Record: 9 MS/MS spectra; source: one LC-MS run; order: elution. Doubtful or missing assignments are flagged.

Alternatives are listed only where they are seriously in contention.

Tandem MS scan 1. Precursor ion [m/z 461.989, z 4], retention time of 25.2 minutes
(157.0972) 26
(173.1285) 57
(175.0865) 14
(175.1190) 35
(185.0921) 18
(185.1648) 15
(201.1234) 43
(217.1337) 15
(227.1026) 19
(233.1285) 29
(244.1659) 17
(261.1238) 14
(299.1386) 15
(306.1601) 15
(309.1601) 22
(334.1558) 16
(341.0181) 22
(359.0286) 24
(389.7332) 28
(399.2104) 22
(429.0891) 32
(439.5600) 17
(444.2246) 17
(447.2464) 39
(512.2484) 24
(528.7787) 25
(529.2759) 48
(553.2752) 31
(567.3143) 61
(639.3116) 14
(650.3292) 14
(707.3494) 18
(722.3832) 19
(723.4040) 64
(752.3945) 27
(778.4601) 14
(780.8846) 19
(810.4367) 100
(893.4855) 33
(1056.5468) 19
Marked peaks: [(244.17, "y4^2"), (778.46, "y7"), (389.73, "y7^2"), (893.49, "y8"), (447.25, "y8^2"), (1056.55, "y9"), (528.78, "y9^2"), (439.56, "y11^3"), (529.28, "b5"), (650.33, "y11-NH3^2"), (707.35, "y12-NH3^2"), (512.25, "b5-NH3")]
Peptide candidates: {"KAQSNPYYN[Deamidated]GPHLNLK": 0.80}

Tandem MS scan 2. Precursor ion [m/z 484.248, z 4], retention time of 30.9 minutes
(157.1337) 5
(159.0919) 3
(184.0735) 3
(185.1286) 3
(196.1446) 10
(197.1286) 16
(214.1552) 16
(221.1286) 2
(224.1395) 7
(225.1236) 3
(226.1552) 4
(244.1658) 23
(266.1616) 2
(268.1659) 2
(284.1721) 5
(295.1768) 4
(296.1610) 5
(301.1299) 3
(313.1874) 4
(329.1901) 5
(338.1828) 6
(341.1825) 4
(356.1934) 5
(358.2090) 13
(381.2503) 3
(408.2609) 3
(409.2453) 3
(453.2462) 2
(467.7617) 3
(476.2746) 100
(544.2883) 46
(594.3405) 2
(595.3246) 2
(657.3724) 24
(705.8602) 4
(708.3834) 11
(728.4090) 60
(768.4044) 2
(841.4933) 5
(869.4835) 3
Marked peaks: [(284.17, "y2"), (869.48, "y8"), (705.86, "y13^2"), (356.19, "b3"), (453.25, "b4"), (266.16, "y2-H2O"), (224.14, "b2-H2O"), (225.12, "b2-NH3"), (338.18, "b3-H2O"), (214.16, "a2")]
Peptide candidates: {"QINPAFADAHSNLASIHK": 0.85}
Mods: none; Matched intensity: 13%; Backbone bonds with an ion: 5 of 17; Organism: Homo sapiens

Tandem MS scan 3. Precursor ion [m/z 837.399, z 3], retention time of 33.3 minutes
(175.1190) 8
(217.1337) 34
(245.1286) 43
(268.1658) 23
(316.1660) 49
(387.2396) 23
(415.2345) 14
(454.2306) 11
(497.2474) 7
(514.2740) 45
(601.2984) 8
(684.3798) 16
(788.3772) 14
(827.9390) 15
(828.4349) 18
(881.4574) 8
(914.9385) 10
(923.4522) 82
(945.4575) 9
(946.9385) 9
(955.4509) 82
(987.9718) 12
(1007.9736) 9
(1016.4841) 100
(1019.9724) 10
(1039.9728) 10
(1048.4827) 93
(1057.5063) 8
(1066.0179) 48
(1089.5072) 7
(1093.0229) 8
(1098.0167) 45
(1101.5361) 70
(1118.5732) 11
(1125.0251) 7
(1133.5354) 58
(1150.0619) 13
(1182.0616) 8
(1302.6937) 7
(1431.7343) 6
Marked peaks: none made
Peptide candidates: no reliable match

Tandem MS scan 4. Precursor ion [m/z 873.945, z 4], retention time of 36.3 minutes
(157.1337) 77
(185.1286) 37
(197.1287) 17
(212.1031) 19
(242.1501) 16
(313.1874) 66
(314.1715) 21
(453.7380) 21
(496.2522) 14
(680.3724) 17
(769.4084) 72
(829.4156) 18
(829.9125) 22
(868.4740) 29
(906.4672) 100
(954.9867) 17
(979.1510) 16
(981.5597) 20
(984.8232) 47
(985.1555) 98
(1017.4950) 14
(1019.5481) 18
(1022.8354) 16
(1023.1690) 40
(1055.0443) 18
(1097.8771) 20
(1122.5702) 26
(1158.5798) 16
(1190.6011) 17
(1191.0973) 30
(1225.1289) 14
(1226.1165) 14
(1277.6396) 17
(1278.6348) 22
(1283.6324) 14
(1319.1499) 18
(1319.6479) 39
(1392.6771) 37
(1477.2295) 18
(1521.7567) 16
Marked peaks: [(496.25, "y4"), (680.37, "y6"), (906.47, "y8"), (453.74, "y8^2"), (1019.55, "y9"), (1277.64, "y12"), (1392.68, "y13"), (829.42, "y15^2"), (1122.57, "y21^2"), (1191.10, "y22^2"), (1319.65, "y25^2"), (1477.23, "y28^2"), (985.16, "y28^3"), (1023.17, "y29^3"), (185.13, "b2"), (313.19, "b3"), (157.13, "a2"), (212.10, "internal NP"), (242.15, "internal IQ"), (314.17, "internal EAI"), (829.91, "y15^2 13C"), (1278.63, "y12 13C")]
Peptide candidates: {"AIQINPAFADAHSN[Deamidated]LASIHKDSGNIPEAIASYR": 0.55, "AIQINPAFADAHSNLASIHKDSGN[Deamidated]IPEAIASYR": 0.15}

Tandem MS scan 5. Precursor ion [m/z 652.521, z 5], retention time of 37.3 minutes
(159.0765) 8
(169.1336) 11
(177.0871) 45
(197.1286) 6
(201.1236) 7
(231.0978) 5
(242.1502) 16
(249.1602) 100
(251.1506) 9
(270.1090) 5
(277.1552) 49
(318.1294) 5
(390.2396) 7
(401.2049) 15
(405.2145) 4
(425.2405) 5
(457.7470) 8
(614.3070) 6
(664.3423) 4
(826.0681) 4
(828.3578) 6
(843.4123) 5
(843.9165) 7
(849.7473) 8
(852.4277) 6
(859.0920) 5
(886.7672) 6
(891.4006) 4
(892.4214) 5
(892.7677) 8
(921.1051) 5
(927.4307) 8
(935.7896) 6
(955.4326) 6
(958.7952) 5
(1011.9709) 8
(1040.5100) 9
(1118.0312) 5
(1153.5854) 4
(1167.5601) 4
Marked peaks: [(177.09, "y2"), (277.16, "b2"), (390.24, "b3"), (159.08, "y2-H2O"), (249.16, "a2"), (169.13, "internal PV-CO"), (197.13, "internal PV"), (201.12, "internal VT"), (231.10, "internal TE"), (242.15, "internal LQ"), (318.13, "internal MW"), (405.21, "internal YLQ"), (425.24, "internal PVEV")]
Peptide candidates: {"LYLQMWEHYAAGNKPDHMIKPVEVTESA isolated at M+1": 0.55}

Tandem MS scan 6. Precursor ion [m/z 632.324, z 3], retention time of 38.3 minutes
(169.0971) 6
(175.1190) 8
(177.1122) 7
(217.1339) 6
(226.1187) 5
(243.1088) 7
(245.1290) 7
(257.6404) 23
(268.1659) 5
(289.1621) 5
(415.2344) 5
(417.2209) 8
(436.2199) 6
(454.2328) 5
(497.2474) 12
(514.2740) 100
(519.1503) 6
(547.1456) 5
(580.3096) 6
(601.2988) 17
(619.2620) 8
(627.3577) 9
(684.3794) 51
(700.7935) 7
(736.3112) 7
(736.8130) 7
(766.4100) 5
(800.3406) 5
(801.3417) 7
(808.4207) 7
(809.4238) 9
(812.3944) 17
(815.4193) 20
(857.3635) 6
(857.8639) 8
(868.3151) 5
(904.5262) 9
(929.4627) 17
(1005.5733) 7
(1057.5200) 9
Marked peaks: [(580.31, "y5"), (808.42, "y7"), (243.11, "b2"), (766.41, "b7"), (436.22, "b4-NH3")]
Peptide candidates: {"QNPLLAEAYSN[Deamidated]LGNVYK": 0.45}

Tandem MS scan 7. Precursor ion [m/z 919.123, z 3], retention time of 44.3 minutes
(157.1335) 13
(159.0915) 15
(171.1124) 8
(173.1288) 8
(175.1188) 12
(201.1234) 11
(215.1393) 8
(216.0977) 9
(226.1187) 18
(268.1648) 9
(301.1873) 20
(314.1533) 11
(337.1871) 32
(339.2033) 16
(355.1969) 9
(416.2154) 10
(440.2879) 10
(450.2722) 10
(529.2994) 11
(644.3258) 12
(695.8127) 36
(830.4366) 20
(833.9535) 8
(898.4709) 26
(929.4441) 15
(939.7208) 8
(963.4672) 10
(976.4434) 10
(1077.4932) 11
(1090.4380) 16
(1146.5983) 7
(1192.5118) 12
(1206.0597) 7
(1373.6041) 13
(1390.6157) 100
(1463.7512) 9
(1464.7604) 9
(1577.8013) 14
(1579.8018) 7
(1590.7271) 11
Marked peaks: [(301.19, "y3"), (416.22, "y4"), (529.30, "y5"), (644.33, "y6"), (976.44, "y9"), (1077.49, "y10"), (1192.51, "y11"), (1390.62, "y13"), (695.81, "y13^2"), (1590.73, "y15"), (929.44, "y18^2"), (898.47, "b8"), (1373.60, "y13-NH3"), (314.15, "b3-H2O"), (171.11, "internal GI"), (173.13, "internal SL-CO"), (201.12, "internal SL"), (226.12, "internal PQ"), (268.16, "internal IPG"), (339.20, "internal PQI"), (355.20, "internal PGIS")]
Peptide candidates: {"MSLVEPQIPGISIPTDTSNMDLN[Deamidated]GPK": 0.90}
Mods: deamidation on N23; Matched intensity: 63%; Backbone bonds with an ion: 10 of 25; Organism: Homo sapiens

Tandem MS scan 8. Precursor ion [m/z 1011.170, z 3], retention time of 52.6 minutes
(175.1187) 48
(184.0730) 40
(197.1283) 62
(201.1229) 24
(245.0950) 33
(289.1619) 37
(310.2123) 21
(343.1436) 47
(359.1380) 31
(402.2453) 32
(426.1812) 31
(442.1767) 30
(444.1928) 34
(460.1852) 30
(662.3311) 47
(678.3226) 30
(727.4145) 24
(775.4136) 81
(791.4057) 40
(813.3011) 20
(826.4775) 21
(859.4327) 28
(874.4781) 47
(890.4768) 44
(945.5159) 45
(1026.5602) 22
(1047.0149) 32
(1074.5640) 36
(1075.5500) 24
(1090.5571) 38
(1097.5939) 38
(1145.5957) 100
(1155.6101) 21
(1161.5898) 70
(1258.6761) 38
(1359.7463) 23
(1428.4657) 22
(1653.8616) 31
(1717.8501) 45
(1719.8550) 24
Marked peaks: [(175.12, "y1"), (289.16, "y2"), (402.25, "y3"), (662.33, "y5"), (775.41, "y6"), (874.48, "y7"), (945.52, "y8"), (1074.56, "y9"), (1145.60, "y10"), (1258.68, "y11"), (1359.75, "y12"), (1717.85, "y15"), (859.43, "y15^2"), (1653.86, "y15-CH4SO"), (197.13, "internal PV"), (245.10, "internal PM[Oxidation]"), (310.21, "internal PVI"), (343.14, "internal NMP"), (359.14, "internal PM[Oxidation]N"), (460.19, "internal PM[Oxidation]NT")]
Peptide candidates: {"ADSSNTALNMPVIPM[Oxidation]NTIAEAVIEMINR": 0.90}
Mods: oxidation on M15; Matched intensity: 58%; Backbone bonds with an ion: 12 of 27; Organism: Homo sapiens

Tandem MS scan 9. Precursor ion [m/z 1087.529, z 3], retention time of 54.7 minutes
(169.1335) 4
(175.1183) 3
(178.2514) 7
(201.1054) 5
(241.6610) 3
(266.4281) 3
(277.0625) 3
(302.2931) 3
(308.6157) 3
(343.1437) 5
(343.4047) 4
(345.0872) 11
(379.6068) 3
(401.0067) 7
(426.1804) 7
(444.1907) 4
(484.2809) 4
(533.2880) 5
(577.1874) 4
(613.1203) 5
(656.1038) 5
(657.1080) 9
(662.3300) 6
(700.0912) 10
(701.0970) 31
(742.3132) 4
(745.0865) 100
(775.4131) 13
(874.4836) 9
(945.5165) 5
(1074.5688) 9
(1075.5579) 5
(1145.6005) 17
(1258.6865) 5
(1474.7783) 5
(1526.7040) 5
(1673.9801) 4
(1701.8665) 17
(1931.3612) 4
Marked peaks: [(175.12, "y1"), (533.29, "y4"), (662.33, "y5"), (775.41, "y6"), (874.48, "y7"), (945.52, "y8"), (1074.57, "y9"), (1145.60, "y10"), (1258.69, "y11"), (1701.87, "y15"), (343.14, "internal PMN"), (444.19, "internal PMNT")]
Peptide candidates: {"DNADSSNTALNM[Oxidation]PVIPMNTIAEAVIEMINR": 0.90}
Mods: oxidation on M12; Matched intensity: 28%; Backbone bonds with an ion: 10 of 29; Organism: Homo sapiens

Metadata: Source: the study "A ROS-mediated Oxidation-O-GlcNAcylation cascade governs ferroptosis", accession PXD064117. Biological source: Homo sapiens. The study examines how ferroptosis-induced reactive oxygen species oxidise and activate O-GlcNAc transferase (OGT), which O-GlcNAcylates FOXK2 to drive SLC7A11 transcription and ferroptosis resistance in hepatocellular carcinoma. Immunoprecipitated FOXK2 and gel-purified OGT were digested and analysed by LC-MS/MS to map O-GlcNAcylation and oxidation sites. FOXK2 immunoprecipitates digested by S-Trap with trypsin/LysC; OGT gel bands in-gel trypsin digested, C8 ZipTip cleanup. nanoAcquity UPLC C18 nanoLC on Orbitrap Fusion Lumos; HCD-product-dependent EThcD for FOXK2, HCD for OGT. Conditions of this sample: material: gel band of OGT protein; extract: SDS-PAGE in-gel trypsin digest. The proteins had been digested by trypsin. Spectra from Orbitrap Fusion Lumos, fragmentation method HCD.